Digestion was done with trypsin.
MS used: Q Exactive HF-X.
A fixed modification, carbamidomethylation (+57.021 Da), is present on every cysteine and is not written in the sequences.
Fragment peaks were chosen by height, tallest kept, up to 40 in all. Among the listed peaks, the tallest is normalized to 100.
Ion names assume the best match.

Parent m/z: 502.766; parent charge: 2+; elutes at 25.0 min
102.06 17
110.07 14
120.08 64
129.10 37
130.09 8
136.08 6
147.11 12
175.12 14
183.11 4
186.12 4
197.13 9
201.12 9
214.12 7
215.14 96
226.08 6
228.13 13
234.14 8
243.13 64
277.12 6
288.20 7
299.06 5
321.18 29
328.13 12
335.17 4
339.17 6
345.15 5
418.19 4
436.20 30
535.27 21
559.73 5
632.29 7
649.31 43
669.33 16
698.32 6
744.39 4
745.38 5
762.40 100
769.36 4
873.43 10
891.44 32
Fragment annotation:
| m/z | ion |
|---|---|
| 147.11 | y1 +K |
| 234.14 | y2 +S |
| 321.18 | y3 +S |
| 436.20 | y4 +D |
| 535.27 | y5 +V |
| 649.31 | y6 +N |
| 762.40 | y7 +L |
| 891.44 | y8 +E |
| 243.13 | b2 +LE |
| 129.10 | y1-H2O |
| 130.09 | y1-NH3 |
| 418.19 | y4-H2O |
| 632.29 | y6-NH3 |
| 744.39 | y7-H2O |
| 873.43 | y8-H2O |
| 215.14 | a2 |
| 186.12 | internal NV-CO |
| 214.12 | internal NV |
| 228.13 | internal LN |
| 102.06 | Imm-E |
Plausible peptides: {"LELNVDSSK": 0.99}
Mods: none
Molecular formula: C42H73N11O17
Theoretical neutral mass: 1003.5186 Da
Matched intensity: 73%
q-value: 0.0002